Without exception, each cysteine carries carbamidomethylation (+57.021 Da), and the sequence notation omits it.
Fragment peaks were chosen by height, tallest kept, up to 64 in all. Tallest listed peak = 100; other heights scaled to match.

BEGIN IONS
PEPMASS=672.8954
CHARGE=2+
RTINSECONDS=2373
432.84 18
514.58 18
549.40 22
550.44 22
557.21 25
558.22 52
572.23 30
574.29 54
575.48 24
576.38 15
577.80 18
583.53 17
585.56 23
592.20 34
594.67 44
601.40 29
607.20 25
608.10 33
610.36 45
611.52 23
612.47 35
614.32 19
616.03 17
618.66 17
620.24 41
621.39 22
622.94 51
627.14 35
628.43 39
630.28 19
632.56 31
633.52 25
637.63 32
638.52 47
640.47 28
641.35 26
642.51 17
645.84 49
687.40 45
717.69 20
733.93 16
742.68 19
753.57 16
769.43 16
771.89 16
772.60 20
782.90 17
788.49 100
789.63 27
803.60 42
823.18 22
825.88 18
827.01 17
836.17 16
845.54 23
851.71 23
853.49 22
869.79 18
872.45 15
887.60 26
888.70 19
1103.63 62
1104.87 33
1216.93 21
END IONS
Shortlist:
* KISEVTLTGQIR 0.99
Molecular formula: C58H105N17O19
Calculated monoisotopic mass: 1343.7773 Da
Mass error: -0.8 ppm
Matched intensity: 24%
Cleavages seen: 6 of 11
Stretches of unproven order: K1-I2, S3-E4, G9-R12
Identified fragments: 557.21 is b5; 574.29 is y5; 575.48 is y5 isotope; 640.47 is b6-H2O; 687.40 is y6; 753.57 is b7-H2O; 788.49 is y7; 789.63 is y7 isotope; 872.45 is b8; 887.60 is y8; 888.70 is y8 isotope; 1103.63 is y10

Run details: The sample under study is from Gallus gallus. The sample: strain: Lohmann Tradition laying hens; material: egg vitelline membrane; time: 0 days (freshly laid); treatment: none (freshly laid). Peptides were produced with trypsin as the protease. MS/MS acquired on LTQ Orbitrap Velos. Low-resolution MS/MS; allow 0.5 m/z on fragment masses.